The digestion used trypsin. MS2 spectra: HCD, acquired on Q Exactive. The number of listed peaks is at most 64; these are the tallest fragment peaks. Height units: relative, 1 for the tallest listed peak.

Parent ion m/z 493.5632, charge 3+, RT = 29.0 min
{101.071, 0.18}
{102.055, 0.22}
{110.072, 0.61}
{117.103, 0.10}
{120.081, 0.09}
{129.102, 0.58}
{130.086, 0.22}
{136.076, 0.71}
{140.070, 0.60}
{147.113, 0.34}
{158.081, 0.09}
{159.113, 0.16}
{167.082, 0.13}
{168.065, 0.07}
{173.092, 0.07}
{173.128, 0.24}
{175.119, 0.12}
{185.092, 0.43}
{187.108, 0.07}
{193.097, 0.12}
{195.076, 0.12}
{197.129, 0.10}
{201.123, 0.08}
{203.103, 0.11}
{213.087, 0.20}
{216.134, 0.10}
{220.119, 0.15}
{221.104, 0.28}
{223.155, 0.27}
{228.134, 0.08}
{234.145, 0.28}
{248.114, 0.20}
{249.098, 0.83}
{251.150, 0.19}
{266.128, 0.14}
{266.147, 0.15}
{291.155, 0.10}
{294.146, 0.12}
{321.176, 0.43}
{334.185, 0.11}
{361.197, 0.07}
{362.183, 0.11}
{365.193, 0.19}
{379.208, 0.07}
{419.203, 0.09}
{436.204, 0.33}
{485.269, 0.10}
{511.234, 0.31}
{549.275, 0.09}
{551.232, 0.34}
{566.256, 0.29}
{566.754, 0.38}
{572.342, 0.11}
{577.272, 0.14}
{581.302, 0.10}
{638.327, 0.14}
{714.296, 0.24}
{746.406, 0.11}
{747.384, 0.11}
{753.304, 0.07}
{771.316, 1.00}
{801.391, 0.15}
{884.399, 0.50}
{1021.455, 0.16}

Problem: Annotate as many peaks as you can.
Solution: 147.113 [y_1 +K]; 234.145 [y_2 +S]; 321.176 [y_3 +S]; 436.204 [y_4 +D]; 551.232 [y_5 +D]; 714.296 [y_6 +Y]; 771.316 [y_7 +G]; 884.399 [y_8 +I]; 1021.455 [y_9 +H]; 511.234 [y_9^2]; 129.102 [y_1-18]; 130.086 [y_1-17]; 216.134 [y_2-18]; 753.304 [y_7-18]; 566.256 [y_10-18^2]; 566.754 [y_10-17^2]; 213.087 [b_2-18]; 577.272 [b_5-18]; 747.384 [b_7-18]; 102.055 [a_1]; 203.103 [a_2]; 173.128 [int(TV-28)]; 201.123 [int(TV)]; 223.155 [int(HI-28)]; 228.134 [int(VQ)]; 251.150 [int(HI)]; 365.193 [int(VQH)]; 379.208 [int(QHI)]; 101.071 [Imm-Q]; 110.072 [Imm-H]; 136.076 [Imm-Y]

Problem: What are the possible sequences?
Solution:
- ETVQHIGYDDSSK | 0.99

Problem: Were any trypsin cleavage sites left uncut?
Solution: No, none.

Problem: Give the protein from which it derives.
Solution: S-adenosylmethionine synthase (Sams, P40320), residues 96 to 108 (not unique: other genes encoding it, 1).

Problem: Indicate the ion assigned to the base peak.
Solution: What appears at m/z 771.316 is y_7, namely the last 7 residues (GYDDSSK), charge 1+.